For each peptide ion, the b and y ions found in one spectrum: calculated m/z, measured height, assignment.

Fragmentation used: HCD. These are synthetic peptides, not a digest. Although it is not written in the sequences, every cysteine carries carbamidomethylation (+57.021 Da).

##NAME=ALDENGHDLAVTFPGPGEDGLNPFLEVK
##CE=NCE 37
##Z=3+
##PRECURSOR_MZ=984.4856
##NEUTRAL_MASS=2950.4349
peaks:
147.113  36 (y1)
185.128  16 (b2)
246.181  46 (y2)
300.155  11 (b3)
375.224  25 (y3)
426.678  2 (b8^2+)
429.198  3 (b4)
483.220  4 (b9^2+)
488.308  24 (y4)
518.738  6 (b10^2+)
543.241  2 (b5)
600.262  5 (b6)
618.796  2 (b12^2+)
635.376  7 (y5)
707.864  25 (y13^2+)
732.429  83 (y6)
736.375  7 (y14^2+)
737.321  33 (b7)
784.901  30 (y15^2+)
846.472  28 (y7)
852.348  100 (b8)
858.436  3 (y16^2+)
959.556  5 (y8)
965.432  65 (b9)
968.440  2 (b19^2+)
1016.578  30 (y9)
1036.469  87 (b10)
1053.492  3 (b21^2+)
1131.604  22 (y10)
1135.538  34 (b11)
1236.585  9 (b12)
1260.647  4 (y11)
1317.668  13 (y12)
1383.654  6 (b13)
1414.721  11 (y13)
1471.743  11 (y14)
1537.728  1 (b15)
1568.796  16 (y15)

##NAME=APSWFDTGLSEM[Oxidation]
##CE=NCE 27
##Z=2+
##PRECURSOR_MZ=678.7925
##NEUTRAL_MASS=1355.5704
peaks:
166.053  100 (y1)
169.097  6 (b2)
256.129  2 (b3)
295.096  17 (y2)
382.128  35 (y3)
442.208  5 (b4)
495.212  2 (y4)
552.233  7 (y5)
589.277  7 (b5)
704.304  10 (b6)
768.308  2 (y7)
805.352  2 (b7)
862.373  13 (b8)
975.457  18 (b9)
1062.489  9 (b10)
1191.532  12 (b11)

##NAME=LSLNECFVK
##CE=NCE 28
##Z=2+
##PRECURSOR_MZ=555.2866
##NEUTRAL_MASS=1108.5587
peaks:
147.113  35 (y1)
201.123  67 (b2)
246.181  9 (y2)
314.207  2 (b3)
393.250  8 (y3)
398.687  2 (y6^2+)
455.229  34 (y7^2+)
498.745  11 (y8^2+)
553.280  20 (y4)
557.293  4 (b5)
682.323  28 (y5)
717.324  4 (b6)
796.366  100 (y6)
909.450  97 (y7)
996.482  97 (y8)

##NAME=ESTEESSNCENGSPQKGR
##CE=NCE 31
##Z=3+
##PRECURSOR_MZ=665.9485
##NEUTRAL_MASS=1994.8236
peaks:
217.082  7 (b2)
422.225  11 (y8^2+)
566.762  18 (y10^2+)
585.347  15 (y5)
623.783  12 (y11^2+)
667.299  48 (y12^2+)
710.815  100 (y13^2+)
729.400  13 (y7)
775.337  92 (y14^2+)
839.858  34 (y15^2+)
890.382  16 (y16^2+)
972.486  8 (y9)

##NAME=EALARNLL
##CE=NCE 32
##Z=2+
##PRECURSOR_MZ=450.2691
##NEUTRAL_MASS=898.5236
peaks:
132.102  32 (y1)
201.087  22 (b2)
245.186  5 (y2)
350.229  2 (y6^2+)
515.330  26 (y4)
541.309  2 (b5)
586.367  100 (y5)
655.352  13 (b6)
699.451  83 (y6)
768.436  6 (b7)
770.488  15 (y7)

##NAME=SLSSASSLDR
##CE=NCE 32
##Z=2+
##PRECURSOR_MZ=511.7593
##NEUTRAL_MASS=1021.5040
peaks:
175.119  10 (y1)
201.123  28 (b2)
288.155  5 (b3)
290.146  2 (y2)
368.185  1 (y7^2+)
375.187  1 (b4)
403.230  2 (y3)
411.701  1 (y8^2+)
446.225  1 (b5)
490.262  7 (y4)
577.294  27 (y5)
648.331  21 (y6)
735.363  27 (y7)
822.395  100 (y8)
935.479  1 (y9)

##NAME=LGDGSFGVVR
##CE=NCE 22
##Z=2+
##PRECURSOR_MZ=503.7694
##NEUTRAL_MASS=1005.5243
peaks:
171.113  56 (b2)
175.119  13 (y1)
274.187  20 (y2)
286.140  33 (b3)
332.692  1 (y6^2+)
343.161  14 (b4)
361.203  1 (y7^2+)
373.256  6 (y3)
418.717  12 (y8^2+)
430.193  15 (b5)
430.277  54 (y4)
447.227  10 (y9^2+)
577.262  6 (b6)
577.346  60 (y5)
634.283  1 (b7)
664.378  29 (y6)
721.399  50 (y7)
733.352  6 (b8)
832.420  5 (b9)
836.426  83 (y8)
893.448  100 (y9)

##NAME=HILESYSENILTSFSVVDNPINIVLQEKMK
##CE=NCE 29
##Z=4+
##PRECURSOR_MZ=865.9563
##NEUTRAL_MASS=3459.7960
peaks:
147.113  18 (y1)
251.150  19 (b2)
278.153  12 (y2)
406.248  13 (y3)
493.277  14 (b4)
535.291  14 (y4)
537.249  38 (b9^2+)
580.309  13 (b5)
593.791  67 (b10^2+)
650.333  21 (b11^2+)
656.886  14 (y11^2+)
663.349  19 (y5)
700.856  28 (b12^2+)
713.908  21 (y12^2+)
743.372  39 (b6)
771.421  42 (y13^2+)
776.433  48 (y6)
820.956  31 (y14^2+)
830.404  30 (b7)
870.490  35 (y15^2+)
875.502  22 (y7)
914.006  76 (y16^2+)
959.447  44 (b8)
987.540  54 (y17^2+)
1031.056  46 (y18^2+)
1073.490  100 (b9)
1081.580  81 (y19^2+)
1102.629  29 (y9)
1138.122  54 (y20^2+)
1186.574  54 (b10)
1312.766  32 (y11)

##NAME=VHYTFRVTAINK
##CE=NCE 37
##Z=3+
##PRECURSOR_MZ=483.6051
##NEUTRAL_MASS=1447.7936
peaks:
147.113  40 (y1)
237.135  100 (b2)
261.156  40 (y2)
374.240  5 (y3)
400.198  12 (b3)
402.711  5 (b6^2+)
452.245  2 (b7^2+)
501.246  2 (b4)
502.769  7 (b8^2+)
525.309  5 (y9^2+)
538.288  4 (b9^2+)
546.325  4 (y5)
606.840  14 (y10^2+)
804.415  5 (b6)
1004.531  3 (b8)
1049.610  10 (y9)
1075.568  8 (b9)
1212.674  5 (y10)

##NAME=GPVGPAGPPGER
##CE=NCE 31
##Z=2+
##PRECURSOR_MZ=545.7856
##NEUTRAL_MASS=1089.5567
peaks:
155.081  51 (b2)
175.119  4 (y1)
254.150  15 (b3)
311.171  18 (b4)
361.183  2 (y3)
390.704  27 (y8^2+)
408.224  1 (b5)
419.214  19 (y9^2+)
458.236  5 (y4)
468.749  1 (y10^2+)
479.261  6 (b6)
517.275  6 (y11^2+)
536.283  5 (b7)
555.289  29 (y5)
612.310  37 (y6)
683.347  17 (y7)
730.388  1 (b9)
780.400  69 (y8)
837.421  100 (y9)
916.452  1 (b11)
936.490  24 (y10)